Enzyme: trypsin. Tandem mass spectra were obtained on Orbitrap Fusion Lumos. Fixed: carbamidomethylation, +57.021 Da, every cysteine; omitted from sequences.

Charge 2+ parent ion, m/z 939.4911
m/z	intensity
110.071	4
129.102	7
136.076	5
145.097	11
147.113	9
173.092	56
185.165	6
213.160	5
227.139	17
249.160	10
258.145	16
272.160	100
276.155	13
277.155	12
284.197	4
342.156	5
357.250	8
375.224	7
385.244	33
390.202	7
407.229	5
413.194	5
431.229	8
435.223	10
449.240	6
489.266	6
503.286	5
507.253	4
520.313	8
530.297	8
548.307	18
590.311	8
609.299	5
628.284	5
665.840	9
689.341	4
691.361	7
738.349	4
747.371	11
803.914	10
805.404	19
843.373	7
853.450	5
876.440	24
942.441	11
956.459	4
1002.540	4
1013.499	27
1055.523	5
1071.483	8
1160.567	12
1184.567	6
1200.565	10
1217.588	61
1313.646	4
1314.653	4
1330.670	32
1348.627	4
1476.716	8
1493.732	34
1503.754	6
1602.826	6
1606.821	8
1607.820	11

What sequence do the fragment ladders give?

The neutral mass calculated from the precursor m/z 939.4911 and charge 2+ is 1876.968 Da.

Beginning at water plus a proton (19.018), read the y ions from the C-terminus:
y1 147.113: +128.095 = K
y2 276.155: +129.042 = E
y3 375.224: +99.069 = V
y4 489.266: +114.042 = N
y5 590.311: +101.045 = T
y6 691.361: +101.050 = T
y7 805.404: +114.043 = N
y8 876.440: +71.036 = A
y9 1013.499: +137.059 = H
y10 1160.567: +147.068 = F
y11 1217.588: +57.021 = G
y12 1330.670: +113.082 = L/I
y13 1493.732: +163.062 = Y
y14 1606.821: +113.089 = L/I
Going from the last y ion to the whole peptide (MH+): 271.15 = a stretch of undetermined residues

b series read N-terminus first; origin at a proton (1.007):
b2 173.092: +172.085 = possibly A + T
b3 272.160: +99.068 = V
b4 385.244: +113.084 = L/I
b5 548.307: +163.063 = Y
b 1002.540: +454.233 = a stretch of undetermined residues
b 1503.754: +501.214 = a stretch of undetermined residues
b 1602.826: +99.072 = V
How far from the last b ion to MH+ minus water? 257.14 = possibly E + K, or R + T

Result: [172.085]VLYLGFHANTTNVEK, incomplete where a mass is shown. I and L are not distinguished.

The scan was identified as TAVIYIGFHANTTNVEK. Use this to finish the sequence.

- TA: calculated 172.085, observed 172.085
Calculated mass 1876.968 Da; observed 1876.968 Da.

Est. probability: 99%
Matched peaks: imm H at 110.071, y1-H2O at 129.102, imm Y at 136.076, a2 at 145.097, y1 at 147.113, b2 at 173.092, int(VI-CO) at 185.165, int(VI) at 213.160, int(IY-CO) at 249.160, y2-H2O at 258.145, b3 at 272.160, y2 at 276.155, int(IY) at 277.155, int(AVI) at 284.197, int(GFH) at 342.156, a4 at 357.250, y3 at 375.224, b4 at 385.244, int(GFHA) at 413.194, y4 at 489.266, y9++ at 507.253, a5 at 520.313, b5-H2O at 530.297, b5 at 548.307, y5 at 590.311, y11++ at 609.299, y12++ at 665.840, y6 at 691.361, y13++ at 747.371, y14++ at 803.914, y7 at 805.404, y15++ at 853.450, y8 at 876.440, b9 at 1002.540, y9 at 1013.499, y10 at 1160.567, y11-NH3 at 1200.565, y11 at 1217.588, y12-NH3 at 1313.646, y12-NH3 isotope at 1314.653, y12 at 1330.670, y13-NH3 at 1476.716, y13 at 1493.732, b14 at 1503.754, b15 at 1602.826, y14 at 1606.821, y14 isotope at 1607.820